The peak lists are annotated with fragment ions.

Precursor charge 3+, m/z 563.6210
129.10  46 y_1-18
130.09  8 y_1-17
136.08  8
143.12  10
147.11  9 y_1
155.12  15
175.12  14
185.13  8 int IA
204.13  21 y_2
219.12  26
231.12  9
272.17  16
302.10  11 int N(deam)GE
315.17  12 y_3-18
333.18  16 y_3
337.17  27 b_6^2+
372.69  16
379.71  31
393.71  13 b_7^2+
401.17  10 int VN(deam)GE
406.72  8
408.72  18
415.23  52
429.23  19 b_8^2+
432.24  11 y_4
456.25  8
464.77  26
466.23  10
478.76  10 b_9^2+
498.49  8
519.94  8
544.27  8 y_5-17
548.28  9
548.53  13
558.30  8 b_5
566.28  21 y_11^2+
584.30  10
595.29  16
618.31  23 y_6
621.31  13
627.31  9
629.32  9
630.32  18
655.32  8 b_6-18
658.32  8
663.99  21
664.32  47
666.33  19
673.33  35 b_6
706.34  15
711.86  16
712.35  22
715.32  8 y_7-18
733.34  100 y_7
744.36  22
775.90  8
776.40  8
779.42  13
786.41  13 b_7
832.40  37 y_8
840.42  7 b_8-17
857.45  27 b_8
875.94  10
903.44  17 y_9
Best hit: GSRKEDIAVN(deam)GEVEGK (high, 99%)
PTMs: deamidation on N10; Formula: C69H117N21O28; Calculated monoisotopic mass: 1687.8377 Da; Explained intensity: 48%; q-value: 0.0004; Protein match: Neurofilament medium polypeptide (NEFM, P07197); Residues: 794-809; Measured neutral mass: 1687.841 Da; Order not fixed by the main ion series: G1-E5, G11-E12

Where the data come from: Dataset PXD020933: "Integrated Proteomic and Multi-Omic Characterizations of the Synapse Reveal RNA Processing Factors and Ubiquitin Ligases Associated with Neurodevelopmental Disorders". The study's record names Homo sapiens and Mus musculus. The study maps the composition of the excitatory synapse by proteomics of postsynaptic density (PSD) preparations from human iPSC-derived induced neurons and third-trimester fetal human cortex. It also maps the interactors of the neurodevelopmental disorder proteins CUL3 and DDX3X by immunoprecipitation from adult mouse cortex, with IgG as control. Conditions of this sample: strain: hiPSC-derived induced neurons; material: induced neurons; time: 3 weeks; extract: postsynaptic density fraction. Proteins were subjected to digestion with trypsin. How were the spectra acquired? On Q Exactive, using HCD.